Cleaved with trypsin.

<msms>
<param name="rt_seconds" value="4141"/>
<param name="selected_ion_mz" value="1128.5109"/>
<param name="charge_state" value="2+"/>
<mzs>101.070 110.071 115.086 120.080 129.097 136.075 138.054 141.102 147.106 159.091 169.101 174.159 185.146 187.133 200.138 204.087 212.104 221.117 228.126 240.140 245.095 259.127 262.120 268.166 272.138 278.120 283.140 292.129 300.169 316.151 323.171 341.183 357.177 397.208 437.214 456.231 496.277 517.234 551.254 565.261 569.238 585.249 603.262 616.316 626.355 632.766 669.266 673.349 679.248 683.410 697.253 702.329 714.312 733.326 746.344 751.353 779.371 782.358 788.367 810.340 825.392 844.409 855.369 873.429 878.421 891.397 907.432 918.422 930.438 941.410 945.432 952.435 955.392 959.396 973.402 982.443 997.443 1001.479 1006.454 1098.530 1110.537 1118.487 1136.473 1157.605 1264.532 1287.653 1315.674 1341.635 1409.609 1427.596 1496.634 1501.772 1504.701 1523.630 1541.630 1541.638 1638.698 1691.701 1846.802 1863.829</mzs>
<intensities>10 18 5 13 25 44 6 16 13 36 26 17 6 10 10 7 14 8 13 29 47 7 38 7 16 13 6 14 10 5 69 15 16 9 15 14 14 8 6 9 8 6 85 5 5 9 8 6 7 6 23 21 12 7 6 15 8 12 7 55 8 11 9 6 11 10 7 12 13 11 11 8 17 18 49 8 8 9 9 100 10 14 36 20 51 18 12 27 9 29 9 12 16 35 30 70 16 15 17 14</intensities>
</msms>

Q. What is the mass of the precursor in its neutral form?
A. The expression (m/z − 1.00728) × 2 evaluates to 2255.007 Da.

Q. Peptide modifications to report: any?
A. No, none.

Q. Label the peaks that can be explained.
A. 262.120: y(2) +WG, 697.253: b(5), 810.340: b(6) +L, 973.402: b(7) +Y, 1136.473: b(8) +Y, 1264.532: b(9) +Q, 632.766: b(9)++, 1427.596: b(10) +Y, 714.312: b(10)++, 1541.630: b(11) +N, 1638.698: b(12) +P, 855.369: b(13)++ +A, 941.410: b(15)++ +AT, 679.248: b(5)-H2O, 955.392: b(7)-H2O, 1523.630: b(11)-H2O, 1691.701: b(13)-H2O, 1863.829: b(15)-H2O, 669.266: a(5), 283.140: int NPA, 341.183: int PAAT, 569.238: int YQYN, 101.070: imm. Q, 110.071: imm. H, 136.075: imm. Y, 159.091: imm. W

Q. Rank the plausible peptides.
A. EEDWHLYYQYNPAATIWG
ID confidence: confident

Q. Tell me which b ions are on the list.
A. b5, b6, b7, b8, b9, b10, b11, b12, b13 and b15.

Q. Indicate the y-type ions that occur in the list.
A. y2.

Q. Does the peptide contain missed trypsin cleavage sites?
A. There are none.